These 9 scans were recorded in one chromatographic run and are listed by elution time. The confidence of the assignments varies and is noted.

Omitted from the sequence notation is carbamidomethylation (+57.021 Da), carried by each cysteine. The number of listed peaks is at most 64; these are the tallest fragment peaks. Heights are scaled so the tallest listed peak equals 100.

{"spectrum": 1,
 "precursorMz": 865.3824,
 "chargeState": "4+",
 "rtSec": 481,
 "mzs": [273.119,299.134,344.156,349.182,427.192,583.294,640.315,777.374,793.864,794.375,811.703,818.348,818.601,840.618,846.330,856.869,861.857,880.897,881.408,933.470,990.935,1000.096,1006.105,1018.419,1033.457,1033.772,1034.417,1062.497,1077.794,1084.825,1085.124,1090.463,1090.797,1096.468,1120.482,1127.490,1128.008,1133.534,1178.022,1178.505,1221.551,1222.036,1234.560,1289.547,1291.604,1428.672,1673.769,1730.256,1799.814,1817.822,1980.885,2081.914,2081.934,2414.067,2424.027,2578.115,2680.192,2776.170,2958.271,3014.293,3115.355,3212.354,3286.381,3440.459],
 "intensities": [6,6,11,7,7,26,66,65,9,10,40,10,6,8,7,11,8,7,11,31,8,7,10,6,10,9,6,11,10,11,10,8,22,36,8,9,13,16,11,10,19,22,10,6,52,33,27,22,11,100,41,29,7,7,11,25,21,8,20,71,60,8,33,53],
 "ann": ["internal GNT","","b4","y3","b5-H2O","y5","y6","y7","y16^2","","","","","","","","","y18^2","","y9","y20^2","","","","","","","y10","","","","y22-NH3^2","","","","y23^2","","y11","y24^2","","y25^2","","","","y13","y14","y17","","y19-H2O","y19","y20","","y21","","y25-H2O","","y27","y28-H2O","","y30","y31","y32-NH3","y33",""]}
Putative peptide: TAGNTGYNTHSTGN(deam)TYGSSGTHGTAEGVHGPHSSR - medium, 80%; else TAGNTGYN(deam)THSTGNTYGSSGTHGTAEGVHGPHSSR - very low, 15%
Too few site-determining ions to place the modification firmly.

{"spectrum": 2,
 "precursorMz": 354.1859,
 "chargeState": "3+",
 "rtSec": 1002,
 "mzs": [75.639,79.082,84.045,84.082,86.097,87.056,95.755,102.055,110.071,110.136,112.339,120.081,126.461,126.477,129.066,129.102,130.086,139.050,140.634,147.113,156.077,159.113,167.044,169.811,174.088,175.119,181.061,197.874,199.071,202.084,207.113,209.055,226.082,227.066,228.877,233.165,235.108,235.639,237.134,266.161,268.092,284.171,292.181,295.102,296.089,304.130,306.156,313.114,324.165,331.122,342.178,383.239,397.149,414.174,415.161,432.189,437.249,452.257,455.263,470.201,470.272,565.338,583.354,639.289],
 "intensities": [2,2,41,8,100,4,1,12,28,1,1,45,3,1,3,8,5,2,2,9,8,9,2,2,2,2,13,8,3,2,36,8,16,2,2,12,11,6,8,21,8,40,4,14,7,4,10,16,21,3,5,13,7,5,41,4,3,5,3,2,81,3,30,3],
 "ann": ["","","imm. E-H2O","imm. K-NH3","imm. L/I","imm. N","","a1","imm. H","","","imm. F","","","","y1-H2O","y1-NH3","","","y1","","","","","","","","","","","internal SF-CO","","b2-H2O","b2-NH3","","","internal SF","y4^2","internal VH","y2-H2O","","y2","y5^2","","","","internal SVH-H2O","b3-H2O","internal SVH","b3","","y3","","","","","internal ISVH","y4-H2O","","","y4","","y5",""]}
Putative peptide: ENSFISVHK - high, 99%

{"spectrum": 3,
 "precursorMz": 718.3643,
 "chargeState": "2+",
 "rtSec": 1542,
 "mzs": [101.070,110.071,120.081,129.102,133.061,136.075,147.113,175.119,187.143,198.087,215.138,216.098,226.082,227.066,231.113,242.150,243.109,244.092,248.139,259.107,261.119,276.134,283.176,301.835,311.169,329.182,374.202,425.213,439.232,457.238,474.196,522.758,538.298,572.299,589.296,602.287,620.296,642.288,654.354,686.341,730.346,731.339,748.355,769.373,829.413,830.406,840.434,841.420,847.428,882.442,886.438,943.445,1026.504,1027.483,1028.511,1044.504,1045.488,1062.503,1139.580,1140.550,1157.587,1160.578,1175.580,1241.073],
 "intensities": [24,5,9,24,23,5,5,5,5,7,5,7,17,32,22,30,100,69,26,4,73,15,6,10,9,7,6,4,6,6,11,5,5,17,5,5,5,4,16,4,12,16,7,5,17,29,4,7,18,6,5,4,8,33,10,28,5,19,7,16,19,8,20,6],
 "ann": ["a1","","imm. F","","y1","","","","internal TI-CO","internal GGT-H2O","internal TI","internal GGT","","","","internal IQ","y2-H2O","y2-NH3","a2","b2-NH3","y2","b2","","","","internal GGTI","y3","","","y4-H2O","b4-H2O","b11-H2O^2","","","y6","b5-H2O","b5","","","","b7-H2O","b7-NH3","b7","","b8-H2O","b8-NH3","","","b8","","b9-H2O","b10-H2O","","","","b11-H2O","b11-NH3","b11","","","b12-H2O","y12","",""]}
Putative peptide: QFTDKGAVGGTIQN - high, 99%

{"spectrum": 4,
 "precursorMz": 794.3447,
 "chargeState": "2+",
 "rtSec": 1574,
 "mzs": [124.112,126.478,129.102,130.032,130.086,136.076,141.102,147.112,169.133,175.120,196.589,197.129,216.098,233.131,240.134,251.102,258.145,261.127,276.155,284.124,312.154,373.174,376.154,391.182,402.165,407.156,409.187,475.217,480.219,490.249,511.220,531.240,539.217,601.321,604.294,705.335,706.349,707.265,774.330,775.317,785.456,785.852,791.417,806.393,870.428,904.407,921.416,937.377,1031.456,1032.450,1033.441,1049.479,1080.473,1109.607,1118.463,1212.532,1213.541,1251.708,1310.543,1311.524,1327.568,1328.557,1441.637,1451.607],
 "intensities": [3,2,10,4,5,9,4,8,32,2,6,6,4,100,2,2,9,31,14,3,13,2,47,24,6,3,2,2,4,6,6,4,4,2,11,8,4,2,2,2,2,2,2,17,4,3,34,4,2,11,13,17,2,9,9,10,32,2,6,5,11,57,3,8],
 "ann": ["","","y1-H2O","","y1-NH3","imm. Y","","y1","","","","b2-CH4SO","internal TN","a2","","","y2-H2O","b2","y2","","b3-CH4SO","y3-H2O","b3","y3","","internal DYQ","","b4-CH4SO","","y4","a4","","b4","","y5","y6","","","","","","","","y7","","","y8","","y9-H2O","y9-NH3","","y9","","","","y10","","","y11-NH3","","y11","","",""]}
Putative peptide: M(ox)IDYQDTTNVDEK - high, 99%

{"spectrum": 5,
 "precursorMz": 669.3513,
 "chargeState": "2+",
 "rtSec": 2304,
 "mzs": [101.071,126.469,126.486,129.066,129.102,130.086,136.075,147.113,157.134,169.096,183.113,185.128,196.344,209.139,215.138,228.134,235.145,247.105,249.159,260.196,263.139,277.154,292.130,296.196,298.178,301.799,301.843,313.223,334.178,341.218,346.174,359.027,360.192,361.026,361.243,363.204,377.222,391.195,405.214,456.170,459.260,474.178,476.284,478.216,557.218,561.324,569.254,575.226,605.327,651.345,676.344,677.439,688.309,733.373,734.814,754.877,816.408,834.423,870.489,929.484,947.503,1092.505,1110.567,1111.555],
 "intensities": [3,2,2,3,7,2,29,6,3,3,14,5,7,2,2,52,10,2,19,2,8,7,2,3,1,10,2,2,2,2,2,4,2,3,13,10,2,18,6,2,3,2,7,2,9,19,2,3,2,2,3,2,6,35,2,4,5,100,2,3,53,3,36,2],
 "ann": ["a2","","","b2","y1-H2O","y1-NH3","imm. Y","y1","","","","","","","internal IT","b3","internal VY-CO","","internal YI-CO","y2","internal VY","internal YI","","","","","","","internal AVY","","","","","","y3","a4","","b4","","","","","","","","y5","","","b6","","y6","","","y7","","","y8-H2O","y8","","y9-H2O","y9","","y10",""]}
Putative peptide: GAVYITGDAETIK - high, 99%

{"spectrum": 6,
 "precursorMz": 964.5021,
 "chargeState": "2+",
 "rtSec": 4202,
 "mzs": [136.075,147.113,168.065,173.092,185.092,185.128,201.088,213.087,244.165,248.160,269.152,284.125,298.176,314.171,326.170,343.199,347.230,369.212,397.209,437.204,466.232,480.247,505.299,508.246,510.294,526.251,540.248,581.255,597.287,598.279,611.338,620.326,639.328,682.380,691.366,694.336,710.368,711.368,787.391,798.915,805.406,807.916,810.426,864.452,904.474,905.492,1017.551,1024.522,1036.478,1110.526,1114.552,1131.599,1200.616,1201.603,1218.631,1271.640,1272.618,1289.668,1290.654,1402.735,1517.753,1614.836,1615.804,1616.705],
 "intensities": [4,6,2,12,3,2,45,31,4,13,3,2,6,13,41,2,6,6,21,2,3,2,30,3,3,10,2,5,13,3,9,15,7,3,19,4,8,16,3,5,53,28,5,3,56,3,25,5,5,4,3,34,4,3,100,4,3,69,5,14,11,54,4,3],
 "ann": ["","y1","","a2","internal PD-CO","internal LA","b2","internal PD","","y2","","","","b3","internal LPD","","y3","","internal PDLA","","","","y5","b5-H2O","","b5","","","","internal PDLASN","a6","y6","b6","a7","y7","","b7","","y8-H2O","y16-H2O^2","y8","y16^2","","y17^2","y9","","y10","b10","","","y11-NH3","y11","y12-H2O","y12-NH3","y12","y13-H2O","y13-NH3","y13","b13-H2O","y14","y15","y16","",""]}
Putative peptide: AELPDLASNLVNADGTVTK - high, 99%

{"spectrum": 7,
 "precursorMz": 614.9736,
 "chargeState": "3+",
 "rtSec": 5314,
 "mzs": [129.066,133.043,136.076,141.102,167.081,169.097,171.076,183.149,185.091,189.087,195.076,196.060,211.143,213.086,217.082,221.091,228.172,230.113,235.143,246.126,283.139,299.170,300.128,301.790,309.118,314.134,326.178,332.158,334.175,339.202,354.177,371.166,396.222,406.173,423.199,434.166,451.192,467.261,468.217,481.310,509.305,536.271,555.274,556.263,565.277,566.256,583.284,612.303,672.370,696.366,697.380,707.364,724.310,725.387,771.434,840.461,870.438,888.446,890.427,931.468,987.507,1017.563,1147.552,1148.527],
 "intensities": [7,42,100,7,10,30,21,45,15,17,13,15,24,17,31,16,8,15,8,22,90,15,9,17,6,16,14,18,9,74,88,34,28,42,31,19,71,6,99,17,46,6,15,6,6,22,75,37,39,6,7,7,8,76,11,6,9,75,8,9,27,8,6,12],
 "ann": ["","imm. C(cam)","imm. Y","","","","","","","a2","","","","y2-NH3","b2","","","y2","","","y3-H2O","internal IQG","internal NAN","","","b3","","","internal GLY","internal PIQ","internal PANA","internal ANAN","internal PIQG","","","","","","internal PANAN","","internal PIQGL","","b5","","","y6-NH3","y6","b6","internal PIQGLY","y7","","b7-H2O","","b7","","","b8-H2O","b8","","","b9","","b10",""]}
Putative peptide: TDPIQGLYVCLPANANP - high, 99%

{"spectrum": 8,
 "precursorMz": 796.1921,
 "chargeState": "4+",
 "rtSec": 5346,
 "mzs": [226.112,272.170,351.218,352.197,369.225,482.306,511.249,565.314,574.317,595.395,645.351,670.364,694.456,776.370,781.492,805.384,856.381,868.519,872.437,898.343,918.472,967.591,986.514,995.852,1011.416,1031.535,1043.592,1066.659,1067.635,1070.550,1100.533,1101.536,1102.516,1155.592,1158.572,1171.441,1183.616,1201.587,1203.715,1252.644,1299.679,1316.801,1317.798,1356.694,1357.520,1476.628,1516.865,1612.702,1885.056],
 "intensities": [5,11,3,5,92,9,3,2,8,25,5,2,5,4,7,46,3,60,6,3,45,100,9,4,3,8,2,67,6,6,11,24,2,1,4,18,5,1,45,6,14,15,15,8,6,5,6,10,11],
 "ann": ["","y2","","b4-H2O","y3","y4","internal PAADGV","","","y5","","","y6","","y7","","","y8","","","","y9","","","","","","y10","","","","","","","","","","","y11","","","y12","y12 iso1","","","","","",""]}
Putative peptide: VVNGFNRPSVLDGPAADGVIHVVSSVLIPPR - fairly high, 90%

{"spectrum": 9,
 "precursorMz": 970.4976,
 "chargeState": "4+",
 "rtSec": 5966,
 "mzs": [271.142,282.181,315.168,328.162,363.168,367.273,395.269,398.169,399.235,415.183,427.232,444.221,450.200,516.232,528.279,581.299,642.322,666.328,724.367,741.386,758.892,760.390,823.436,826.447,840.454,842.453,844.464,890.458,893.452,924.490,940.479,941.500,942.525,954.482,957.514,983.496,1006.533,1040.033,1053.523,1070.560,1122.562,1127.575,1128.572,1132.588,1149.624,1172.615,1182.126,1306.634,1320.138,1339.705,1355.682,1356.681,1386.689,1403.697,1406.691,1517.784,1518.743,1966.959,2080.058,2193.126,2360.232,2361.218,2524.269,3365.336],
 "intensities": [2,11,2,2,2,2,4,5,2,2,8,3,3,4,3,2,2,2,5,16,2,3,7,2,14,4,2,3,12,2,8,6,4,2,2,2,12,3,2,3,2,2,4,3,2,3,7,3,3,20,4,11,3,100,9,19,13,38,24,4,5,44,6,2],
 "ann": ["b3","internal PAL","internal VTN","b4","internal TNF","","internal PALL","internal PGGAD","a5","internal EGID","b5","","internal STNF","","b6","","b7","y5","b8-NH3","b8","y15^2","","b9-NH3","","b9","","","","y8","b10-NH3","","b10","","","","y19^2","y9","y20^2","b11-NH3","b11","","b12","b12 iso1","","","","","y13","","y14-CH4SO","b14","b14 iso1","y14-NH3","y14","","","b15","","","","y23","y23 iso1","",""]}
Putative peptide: AAQGVTNVVTEGIDYPALLSTNFLPGGADLGGISEM(ox)KR via the M+1 peak - medium, 80%; else AAQGVTNVVTEGIDYPALLSTN(deam)FLPGGADLGGISEM(ox)KR - very low, 10%
The extra dalton could be deamidation or an isotope peak.

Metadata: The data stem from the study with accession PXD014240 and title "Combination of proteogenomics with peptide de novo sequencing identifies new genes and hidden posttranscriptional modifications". The analysed material came from Sordaria macrospora. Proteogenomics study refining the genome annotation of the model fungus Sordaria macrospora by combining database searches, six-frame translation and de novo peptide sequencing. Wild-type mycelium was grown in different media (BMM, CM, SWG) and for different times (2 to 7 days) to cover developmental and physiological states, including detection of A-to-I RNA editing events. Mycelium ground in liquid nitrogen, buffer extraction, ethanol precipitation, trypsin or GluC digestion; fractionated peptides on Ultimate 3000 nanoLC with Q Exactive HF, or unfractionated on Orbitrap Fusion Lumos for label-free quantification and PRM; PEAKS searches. The sample: strain: R19027 (wild type); genotype: wild type; genome: PRJNA391581; material: mycelium; time: 7 days; medium: BMM liquid medium; method: trypsin digestion, pH 8. Proteins were digested with trypsin.